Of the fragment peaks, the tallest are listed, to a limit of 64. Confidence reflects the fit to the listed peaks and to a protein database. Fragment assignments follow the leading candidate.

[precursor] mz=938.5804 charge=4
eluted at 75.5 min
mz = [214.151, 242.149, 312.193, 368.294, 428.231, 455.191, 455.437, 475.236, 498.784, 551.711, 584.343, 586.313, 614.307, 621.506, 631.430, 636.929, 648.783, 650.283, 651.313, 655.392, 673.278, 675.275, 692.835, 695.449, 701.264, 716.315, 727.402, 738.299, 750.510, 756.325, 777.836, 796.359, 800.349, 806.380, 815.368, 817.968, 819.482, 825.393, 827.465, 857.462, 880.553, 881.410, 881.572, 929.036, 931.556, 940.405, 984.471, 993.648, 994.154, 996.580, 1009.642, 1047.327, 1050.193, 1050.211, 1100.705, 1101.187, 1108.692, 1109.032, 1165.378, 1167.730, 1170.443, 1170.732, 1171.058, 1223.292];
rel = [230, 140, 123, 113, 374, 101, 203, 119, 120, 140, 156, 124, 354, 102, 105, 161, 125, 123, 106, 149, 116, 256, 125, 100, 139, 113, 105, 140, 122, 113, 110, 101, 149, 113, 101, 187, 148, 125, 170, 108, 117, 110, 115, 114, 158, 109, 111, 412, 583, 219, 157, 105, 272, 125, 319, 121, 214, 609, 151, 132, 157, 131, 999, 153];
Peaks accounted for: 1109.032 y28+++ isotope; 994.154 y17++ isotope; 993.648 y17++; 428.231 b3+; 614.307 b4+; 1100.705 y19++; 1050.193 y18++; 214.151 a2+; 996.580 b7+; 1108.692 y28+++; 817.968 b13-H2O++; 636.929 y11++; 931.556 b15-NH3++; 242.149 b2+; 1170.732 y29+++; 586.313 a4+; 312.193 internal TPI; 498.784 b7++; 880.553 y15++; 777.836 y20+++; 727.402 b5+
Candidate sequences:
* [+57.0215]-AIWWIIRTPILMTILINFLIFIRILGILLSK, possible, 40%
* other, possible, 60%
Precursor neutral mass: 3750.292 Da

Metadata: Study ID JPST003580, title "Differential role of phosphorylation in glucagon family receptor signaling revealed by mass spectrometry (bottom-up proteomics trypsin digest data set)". The sample is from Homo sapiens. Conditions of this sample: strain: FreeStyle 293-F; material: cells; treatment: vehicle (DMSO); time: 10 min. The digest was prepared with trypsin.